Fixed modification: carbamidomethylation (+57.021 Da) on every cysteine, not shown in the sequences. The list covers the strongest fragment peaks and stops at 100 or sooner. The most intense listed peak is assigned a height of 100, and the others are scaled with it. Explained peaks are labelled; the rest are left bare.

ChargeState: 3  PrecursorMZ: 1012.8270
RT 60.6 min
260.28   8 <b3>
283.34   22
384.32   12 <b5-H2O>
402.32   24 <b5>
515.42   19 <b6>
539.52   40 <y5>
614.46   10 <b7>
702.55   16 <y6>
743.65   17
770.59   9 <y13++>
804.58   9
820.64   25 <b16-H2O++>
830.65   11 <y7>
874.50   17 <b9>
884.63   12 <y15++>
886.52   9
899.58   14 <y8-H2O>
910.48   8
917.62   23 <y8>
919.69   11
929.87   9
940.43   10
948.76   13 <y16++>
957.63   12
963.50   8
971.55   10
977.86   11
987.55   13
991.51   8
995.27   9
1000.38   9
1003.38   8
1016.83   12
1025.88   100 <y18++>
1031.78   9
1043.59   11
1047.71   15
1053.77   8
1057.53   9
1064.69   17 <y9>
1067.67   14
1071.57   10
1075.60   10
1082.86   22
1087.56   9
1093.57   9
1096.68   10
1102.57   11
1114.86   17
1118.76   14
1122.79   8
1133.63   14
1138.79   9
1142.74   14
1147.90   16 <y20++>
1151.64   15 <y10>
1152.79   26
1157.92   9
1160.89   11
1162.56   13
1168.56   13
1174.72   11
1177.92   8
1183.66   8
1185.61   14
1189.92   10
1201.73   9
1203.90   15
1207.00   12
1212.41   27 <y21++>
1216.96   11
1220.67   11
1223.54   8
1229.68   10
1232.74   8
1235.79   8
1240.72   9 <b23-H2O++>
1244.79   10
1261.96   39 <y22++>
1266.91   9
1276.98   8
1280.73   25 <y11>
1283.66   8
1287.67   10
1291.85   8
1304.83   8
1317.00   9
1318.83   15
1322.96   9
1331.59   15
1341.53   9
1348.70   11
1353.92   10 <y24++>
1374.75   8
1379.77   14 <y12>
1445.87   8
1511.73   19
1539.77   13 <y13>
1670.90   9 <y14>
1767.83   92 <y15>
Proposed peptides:
1) SGDAAIVEMIPGKPMCVESFSQYPPLGR, probability 99%
Mods: only the fixed ones | Molecular formula: C133H210N34O41S3 | Theoretical neutral mass: 3035.4555 Da | Error: +1.2 ppm | Bond coverage: 20 of 27 | Source protein: Elongation factor 1-alpha (EEF1A2, A0ABM5G5B4) | Taxon: Pogona vitticeps | Precursor neutral mass: 3035.459 Da

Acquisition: The sample originates from Pogona vitticeps. The protein sample was treated with trypsin for digestion. For these measurements the instrument was Orbitrap Fusion Lumos. MS2 resolution: low (0.5 m/z tolerance).